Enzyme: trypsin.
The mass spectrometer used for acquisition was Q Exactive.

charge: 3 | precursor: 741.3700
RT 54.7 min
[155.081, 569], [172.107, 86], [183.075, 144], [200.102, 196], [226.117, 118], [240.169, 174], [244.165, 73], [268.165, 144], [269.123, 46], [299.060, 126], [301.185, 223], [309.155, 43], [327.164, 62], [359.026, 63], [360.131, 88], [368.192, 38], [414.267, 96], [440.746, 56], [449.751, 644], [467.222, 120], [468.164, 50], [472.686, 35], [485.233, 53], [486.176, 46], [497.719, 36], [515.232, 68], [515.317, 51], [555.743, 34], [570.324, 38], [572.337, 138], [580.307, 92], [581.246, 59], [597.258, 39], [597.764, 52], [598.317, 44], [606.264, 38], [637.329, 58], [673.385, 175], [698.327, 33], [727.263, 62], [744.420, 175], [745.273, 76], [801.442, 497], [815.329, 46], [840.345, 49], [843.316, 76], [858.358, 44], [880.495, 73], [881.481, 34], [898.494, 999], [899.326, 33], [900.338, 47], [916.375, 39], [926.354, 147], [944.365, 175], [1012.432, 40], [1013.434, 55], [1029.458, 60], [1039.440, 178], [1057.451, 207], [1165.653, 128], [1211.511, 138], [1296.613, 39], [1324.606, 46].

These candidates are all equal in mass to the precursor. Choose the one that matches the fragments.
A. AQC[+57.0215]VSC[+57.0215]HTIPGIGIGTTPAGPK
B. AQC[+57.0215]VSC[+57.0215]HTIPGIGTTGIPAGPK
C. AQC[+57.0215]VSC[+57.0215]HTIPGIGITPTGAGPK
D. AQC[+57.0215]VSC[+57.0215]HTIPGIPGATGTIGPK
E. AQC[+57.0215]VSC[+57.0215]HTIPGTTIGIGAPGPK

The answer is D, AQC[+57.0215]VSC[+57.0215]HTIPGIPGATGTIGPK. How many b and y ions match? 15 for A, 14 for B, 14 for C, 20 for D and 11 for E.

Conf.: secure, 99%
Fragment matches: internal PG = 155.081 | a2 = 172.107 | b2-NH3 = 183.075 | b2 = 200.102 | internal PGA = 226.117 | y2 = 244.165 | internal IPG = 268.165 | y3 = 301.185 | internal PGAT = 327.164 | b3 = 360.131 | y4 = 414.267 | y10-H2O²⁺ = 440.746 | y10²⁺ = 449.751 | b8²⁺ = 472.686 | internal PGATGT = 485.233 | internal SC[+57.0215]HT = 486.176 | y5 = 515.317 | y6 = 572.337 | b11-H2O²⁺ = 597.258 | b11-H2O²⁺ iso1 = 597.764 | b11²⁺ = 606.264 | y7 = 673.385 | y8 = 744.420 | y9 = 801.442 | a7 = 815.329 | b7 = 843.316 | y10 = 898.494 | a8 = 916.375 | b8-H2O = 926.354 | b8 = 944.365 | a9 = 1029.458 | b9-H2O = 1039.440 | b9 = 1057.451 | y13 = 1165.653 | b11 = 1211.511 | a12 = 1296.613 | b12 = 1324.606